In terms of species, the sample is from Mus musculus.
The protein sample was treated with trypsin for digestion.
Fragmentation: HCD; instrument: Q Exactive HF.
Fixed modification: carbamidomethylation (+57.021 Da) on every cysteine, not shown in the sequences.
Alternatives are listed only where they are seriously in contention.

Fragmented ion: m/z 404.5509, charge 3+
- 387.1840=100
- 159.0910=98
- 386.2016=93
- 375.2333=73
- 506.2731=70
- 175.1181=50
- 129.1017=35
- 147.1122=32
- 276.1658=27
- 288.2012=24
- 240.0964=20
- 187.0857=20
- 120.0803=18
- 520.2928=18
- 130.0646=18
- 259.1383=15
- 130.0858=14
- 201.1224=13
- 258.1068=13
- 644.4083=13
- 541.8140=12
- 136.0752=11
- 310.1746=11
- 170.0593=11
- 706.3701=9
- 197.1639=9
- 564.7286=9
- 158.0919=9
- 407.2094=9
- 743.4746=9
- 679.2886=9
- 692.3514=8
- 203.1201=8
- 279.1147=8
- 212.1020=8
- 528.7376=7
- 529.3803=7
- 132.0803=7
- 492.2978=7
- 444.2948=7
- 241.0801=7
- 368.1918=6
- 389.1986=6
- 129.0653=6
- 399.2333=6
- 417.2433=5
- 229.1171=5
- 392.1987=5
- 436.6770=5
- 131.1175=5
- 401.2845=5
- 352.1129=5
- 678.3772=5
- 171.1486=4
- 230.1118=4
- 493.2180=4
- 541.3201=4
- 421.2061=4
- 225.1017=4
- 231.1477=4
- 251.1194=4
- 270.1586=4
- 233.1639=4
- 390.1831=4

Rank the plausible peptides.
KMFLWMVTR [99%]

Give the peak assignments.
y1 (175.1181), y2 (276.1658), y3 (375.2333), y4 (506.2731), y5 (692.3514), b3 (407.2094), b4 (520.2928), b5 (706.3701), y1-NH3 (158.0919), y2-NH3 (259.1383), b3-H2O (389.1986), b3-NH3 (390.1831), a4 (492.2978), a5 (678.3772), int. MFL (392.1987), imm. F (120.0803), imm. W (159.0910)

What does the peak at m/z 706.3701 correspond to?
The peak at m/z 706.3701 belongs to b5, i.e. the first 5 residues (KMFLW), charge 1+.

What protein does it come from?
Myosin-2 (Myh2, G3UW82), residues 437 to 445; it is shared, with other genes numbering 4.

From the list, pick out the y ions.
y1, y2, y3, y4 and y5.